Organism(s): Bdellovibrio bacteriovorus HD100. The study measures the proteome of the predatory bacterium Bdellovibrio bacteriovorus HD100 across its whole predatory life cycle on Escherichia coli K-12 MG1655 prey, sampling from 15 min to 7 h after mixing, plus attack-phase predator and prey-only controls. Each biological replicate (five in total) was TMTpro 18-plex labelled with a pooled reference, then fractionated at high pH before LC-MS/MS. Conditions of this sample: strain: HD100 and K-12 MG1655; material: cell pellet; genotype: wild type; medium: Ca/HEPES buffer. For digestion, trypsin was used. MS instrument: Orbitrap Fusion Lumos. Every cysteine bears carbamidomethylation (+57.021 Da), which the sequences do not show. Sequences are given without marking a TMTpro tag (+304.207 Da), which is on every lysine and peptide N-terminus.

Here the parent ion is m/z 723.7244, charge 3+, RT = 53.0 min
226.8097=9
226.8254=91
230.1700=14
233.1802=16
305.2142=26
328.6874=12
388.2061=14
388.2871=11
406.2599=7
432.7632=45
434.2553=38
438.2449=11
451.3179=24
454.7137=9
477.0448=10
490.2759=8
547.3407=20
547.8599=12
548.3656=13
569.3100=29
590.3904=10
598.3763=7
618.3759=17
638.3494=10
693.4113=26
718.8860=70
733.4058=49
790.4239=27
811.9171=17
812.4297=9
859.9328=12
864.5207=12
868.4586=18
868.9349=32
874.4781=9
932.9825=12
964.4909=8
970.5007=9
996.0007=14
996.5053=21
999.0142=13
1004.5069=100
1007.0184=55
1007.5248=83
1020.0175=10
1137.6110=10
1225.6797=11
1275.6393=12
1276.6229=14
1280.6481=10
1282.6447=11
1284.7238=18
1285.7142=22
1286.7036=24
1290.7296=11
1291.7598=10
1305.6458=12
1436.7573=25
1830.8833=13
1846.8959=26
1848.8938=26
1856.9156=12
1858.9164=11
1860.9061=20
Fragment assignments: 718.8860: y10++, 733.4058: b4, 432.7632: y4++, 434.2553: b1, 569.3100: y7++, 790.4239: b5, 305.2142: tag ion, 1436.7573: y10, 451.3179: y1, 547.3407: b2, 868.4586: y13++, 618.3759: b3, 811.9171: y12++, 864.5207: y4, 859.9328: b13++, 1305.6458: b10, 1137.6110: y7, 490.2759: y5++, 406.2599: a1
Sequences that fit:
* ELADGLEGTDQERK: 0.99
Modified residues: only the fixed ones
Elemental formula: C79[13C]14H155N21[15N]4O33
Mass error: -2.6 ppm
Explained intensity: 34%
Backbone bonds with an ion: 9 of 13
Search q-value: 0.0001
Protein match: JmjC domain-containing protein (yxbC, Q6MH74)
Position in protein: 262-275
Order taken from the database: L6-E7, G8-T9, Q11-R13